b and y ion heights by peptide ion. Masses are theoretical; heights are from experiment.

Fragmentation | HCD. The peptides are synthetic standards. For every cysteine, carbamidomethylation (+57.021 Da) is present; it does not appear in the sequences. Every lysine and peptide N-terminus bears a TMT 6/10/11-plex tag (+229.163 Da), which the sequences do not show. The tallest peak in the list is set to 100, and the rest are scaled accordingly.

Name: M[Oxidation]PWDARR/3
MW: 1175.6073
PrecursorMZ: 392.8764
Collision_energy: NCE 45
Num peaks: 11
166.114 3 y2++
175.119 100 y1
201.632 93 y3++
259.146 4 y4++
331.220 2 y2
352.185 4 y5++
377.206 7 b1
400.712 11 y6++
402.257 6 y3
517.284 5 y4
703.363 1 y5

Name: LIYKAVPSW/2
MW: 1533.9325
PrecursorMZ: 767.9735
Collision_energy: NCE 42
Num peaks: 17
205.097 8 y1
292.129 22 y2
343.254 65 b1
389.182 14 y3
456.338 51 b2
488.250 1 y4
488.833 86 b4++
524.352 100 b5++
573.886 31 b6++
619.402 26 b3
665.929 2 b8++
916.545 2 y6
976.660 14 b4
1047.697 11 b5
1079.609 2 y7
1146.765 3 b6
1192.693 1 y8

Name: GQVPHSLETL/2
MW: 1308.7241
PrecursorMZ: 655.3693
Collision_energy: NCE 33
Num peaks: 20
132.102 2 y1
233.150 8 y2
287.192 1 b1
362.192 2 y3
374.719 53 b5++
415.250 13 b2
418.235 98 b6++
474.777 29 b7++
475.276 12 y4
514.319 54 b3
539.298 100 b8++
562.308 1 y5
589.822 24 b9++
611.371 3 b4
699.367 1 y6
748.430 13 b5
796.420 6 y7
835.462 4 b6
948.546 1 b7
1077.589 1 b8

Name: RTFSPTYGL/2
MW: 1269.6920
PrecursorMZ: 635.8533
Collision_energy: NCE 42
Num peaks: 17
132.102 66 y1
189.123 80 y2
361.213 59 b4++
386.271 32 b1
409.740 43 b5++
460.264 100 b6++
487.319 9 b2
541.795 23 b7++
550.287 13 y5
570.306 28 b8++
634.387 16 b3
637.319 3 y6
721.419 36 b4
818.472 6 b5
919.520 47 b6
1082.583 5 b7
1139.605 6 b8